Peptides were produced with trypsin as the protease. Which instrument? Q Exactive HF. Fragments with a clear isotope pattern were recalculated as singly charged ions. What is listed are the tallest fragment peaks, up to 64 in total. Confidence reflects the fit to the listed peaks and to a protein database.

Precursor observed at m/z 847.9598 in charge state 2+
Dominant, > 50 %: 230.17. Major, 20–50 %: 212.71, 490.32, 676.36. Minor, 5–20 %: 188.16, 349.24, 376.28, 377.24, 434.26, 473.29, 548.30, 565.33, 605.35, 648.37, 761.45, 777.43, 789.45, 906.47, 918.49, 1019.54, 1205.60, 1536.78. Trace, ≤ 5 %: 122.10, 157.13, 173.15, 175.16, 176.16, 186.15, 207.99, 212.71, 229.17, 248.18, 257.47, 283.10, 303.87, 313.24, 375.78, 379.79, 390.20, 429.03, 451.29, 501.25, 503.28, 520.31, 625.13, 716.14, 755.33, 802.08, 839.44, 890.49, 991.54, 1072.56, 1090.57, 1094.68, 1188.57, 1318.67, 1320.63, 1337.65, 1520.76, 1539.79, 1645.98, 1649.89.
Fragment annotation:
y1 +K[+229.1629]: 376.28
y2 +N: 490.32
y5 +SAE: 777.43
y6 +E: 906.47
y10: 1318.67
b1 +[+229.1629]-F: 377.24
b2 +G: 434.26
b3 +N: 548.30
b4 +Q: 676.36
b5 +L: 789.45
b6 +E: 918.49
b9 +SAE: 1205.60
y2-17: 473.29
b9-17: 1188.57
a1: 349.24
a3: 520.31
a4: 648.37
a5: 761.45
a6: 890.49
p-17(2+): 839.44
intact tag: 230.17
Possible identities:
1) [+229.1629]-FGNQLESAENK[+229.1629]	almost certain
Precursor mass error: +0.6 ppm | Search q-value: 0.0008 | Precursor neutral mass: 1693.905 Da